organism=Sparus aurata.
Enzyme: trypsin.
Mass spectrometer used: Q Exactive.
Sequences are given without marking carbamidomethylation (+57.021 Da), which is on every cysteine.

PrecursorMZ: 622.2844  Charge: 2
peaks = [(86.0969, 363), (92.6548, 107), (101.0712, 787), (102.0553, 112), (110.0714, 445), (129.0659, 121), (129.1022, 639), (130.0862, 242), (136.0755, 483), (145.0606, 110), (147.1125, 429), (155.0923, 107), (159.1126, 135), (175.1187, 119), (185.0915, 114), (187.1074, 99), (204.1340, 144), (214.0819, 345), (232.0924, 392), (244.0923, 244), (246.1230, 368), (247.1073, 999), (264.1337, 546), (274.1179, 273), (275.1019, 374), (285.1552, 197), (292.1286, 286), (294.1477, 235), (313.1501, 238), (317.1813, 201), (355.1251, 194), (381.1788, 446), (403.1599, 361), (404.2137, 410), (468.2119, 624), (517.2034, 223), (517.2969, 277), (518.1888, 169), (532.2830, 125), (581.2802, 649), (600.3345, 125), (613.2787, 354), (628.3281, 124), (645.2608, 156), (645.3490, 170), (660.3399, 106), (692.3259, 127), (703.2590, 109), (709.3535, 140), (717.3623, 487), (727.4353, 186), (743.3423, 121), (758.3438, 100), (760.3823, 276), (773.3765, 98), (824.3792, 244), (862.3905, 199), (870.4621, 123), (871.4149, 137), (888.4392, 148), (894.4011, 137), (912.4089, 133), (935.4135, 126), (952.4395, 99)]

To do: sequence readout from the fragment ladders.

With m/z 622.2844 and charge 2+, the precursor has a neutral mass of 1242.554 Da.

Here is the y series, read from the C-terminus and starting from water plus a proton (19.018):
y1 147.1125: +128.0947 = K
y2 294.1477: +147.0352 = M(+15.99)
y3 381.1788: +87.0311 = S
y4 468.2119: +87.0331 = S
y6 709.3535: +241.1416 = a gap that fits L/I + Q (order open)
y7 824.3792: +115.0257 = D
y8 952.4395: +128.0603 = Q
Beyond the last y ion, up to the whole peptide (MH+): 291.12 = a gap that fits Q + Y (order open)

Together the steps give <gap 291.12>QD<gap 241.1416>SSM[+15.9949]K, with each open stretch written as its mass.

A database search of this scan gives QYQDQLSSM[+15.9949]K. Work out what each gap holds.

- QY: calculated 291.122, observed 291.12
- QL: calculated 241.143, observed 241.1416
Whole peptide: calculated 1242.555 Da, measured 1242.554.

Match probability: 0.99
Labelled peaks:
86.0969 → immonium L/I
101.0712 → a1
129.1022 → y1-H2O
130.0862 → y1-NH3
136.0755 → immonium Y
147.1125 → y1
244.0923 → internal-QD
264.1337 → a2
274.1179 → b2-H2O
275.1019 → b2-NH3
292.1286 → b2
294.1477 → y2
317.1813 → y3-CH4SO
381.1788 → y3
403.1599 → b3-NH3
404.2137 → y4-CH4SO
468.2119 → y4
517.2034 → b4-H2O
517.2969 → y5-CH4SO
518.1888 → b4-NH3
613.2787 → prec-H2O(2+)
645.2608 → b5-H2O
692.3259 → y6-NH3
709.3535 → y6
758.3438 → b6-H2O
760.3823 → y7-CH4SO
824.3792 → y7
888.4392 → y8-CH4SO
935.4135 → y8-NH3
952.4395 → y8